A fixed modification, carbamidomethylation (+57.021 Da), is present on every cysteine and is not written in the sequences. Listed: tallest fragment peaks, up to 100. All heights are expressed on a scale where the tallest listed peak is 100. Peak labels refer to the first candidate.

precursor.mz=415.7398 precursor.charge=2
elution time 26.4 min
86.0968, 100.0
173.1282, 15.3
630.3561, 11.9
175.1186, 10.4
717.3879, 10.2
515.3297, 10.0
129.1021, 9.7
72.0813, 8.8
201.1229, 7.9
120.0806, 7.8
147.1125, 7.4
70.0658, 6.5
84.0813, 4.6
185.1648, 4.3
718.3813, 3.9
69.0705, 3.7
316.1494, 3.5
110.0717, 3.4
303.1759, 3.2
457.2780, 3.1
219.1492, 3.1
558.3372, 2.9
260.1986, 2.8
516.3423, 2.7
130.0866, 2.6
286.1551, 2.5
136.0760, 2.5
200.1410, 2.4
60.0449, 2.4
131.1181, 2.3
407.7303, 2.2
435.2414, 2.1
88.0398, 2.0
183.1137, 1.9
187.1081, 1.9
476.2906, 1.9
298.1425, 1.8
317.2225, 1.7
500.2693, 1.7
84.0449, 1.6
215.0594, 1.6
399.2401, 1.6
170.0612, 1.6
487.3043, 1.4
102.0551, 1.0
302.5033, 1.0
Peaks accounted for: 175.12 -> y1, 303.18 -> y2, 515.33 -> y4, 630.36 -> y5, 717.39 -> y6, 201.12 -> b2, 316.15 -> b3, 183.11 -> b2-H2O, 298.14 -> b3-H2O, 173.13 -> a2, 60.04 -> imm S, 72.08 -> imm V, 84.04 -> imm Q-NH3, 86.10 -> imm L/I, 88.04 -> imm D
Proposed peptides: {"ISDVIQR": 0.95}
Monoisotopic mass: 829.4658 Da; Mass error: -0.9 ppm; Cleavages seen: 5 of 6; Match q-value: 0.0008; Protein's organism: Nasonia vitripennis; Measured neutral mass: 829.465 Da

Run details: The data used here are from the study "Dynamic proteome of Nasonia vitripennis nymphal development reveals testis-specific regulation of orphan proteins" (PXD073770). Taxonomy: Nasonia vitripennis. enzyme=trypsin. Note that the instrument was Q Exactive HF.